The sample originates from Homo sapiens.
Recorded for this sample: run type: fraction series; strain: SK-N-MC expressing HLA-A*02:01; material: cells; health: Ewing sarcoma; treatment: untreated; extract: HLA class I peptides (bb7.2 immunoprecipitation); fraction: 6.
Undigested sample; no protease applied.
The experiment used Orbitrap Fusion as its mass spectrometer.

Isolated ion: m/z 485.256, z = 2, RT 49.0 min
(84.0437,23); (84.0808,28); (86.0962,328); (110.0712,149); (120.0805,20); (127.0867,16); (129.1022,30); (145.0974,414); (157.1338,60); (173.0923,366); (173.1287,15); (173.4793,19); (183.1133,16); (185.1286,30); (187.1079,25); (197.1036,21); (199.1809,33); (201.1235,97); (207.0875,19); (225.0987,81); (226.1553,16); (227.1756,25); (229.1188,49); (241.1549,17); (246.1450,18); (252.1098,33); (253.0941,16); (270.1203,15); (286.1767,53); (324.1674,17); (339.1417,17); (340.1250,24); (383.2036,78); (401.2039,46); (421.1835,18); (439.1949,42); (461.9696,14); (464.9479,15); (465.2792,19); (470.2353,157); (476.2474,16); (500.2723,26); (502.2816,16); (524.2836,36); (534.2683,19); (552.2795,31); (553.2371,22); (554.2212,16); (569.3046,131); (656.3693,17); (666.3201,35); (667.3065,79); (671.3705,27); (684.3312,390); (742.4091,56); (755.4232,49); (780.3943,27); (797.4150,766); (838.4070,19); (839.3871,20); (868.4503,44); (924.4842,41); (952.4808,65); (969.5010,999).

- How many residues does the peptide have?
  9 residues.

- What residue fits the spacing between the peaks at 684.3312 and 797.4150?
  They sit 113.0838 apart, and that matches leucine or isoleucine (L/I) (residue mass 113.0841).

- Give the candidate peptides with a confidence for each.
  TALDVSHNL
Reliability: 0.99
Close rivals: -

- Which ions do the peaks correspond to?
  immonium L/I 86.0962, immonium H 110.0712, a2 145.0974, internal AL-CO 157.1338, b2 173.0923, internal AL 185.1286, internal VS 187.1079, internal SH-CO 197.1036, internal SH-H2O 207.0875, internal SH 225.0987, y2-NH3 229.1188, y2 246.1450, internal HN 252.1098, b3 286.1767, internal VSH 324.1674, internal SHN 339.1417, y3 383.2036, b4 401.2039, internal DVSH 439.1949, y4 470.2353, precursor-H2O 2+ 476.2474, b5 500.2723, y5-NH3 552.2795, y5 569.3046, y6-H2O 666.3201, y6-NH3 667.3065, y6 684.3312, y7-NH3 780.3943, y7 797.4150, b8 838.4070, y8 868.4503, precursor 969.5010

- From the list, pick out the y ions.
  y2, y3, y4, y5, y6, y7 and y8.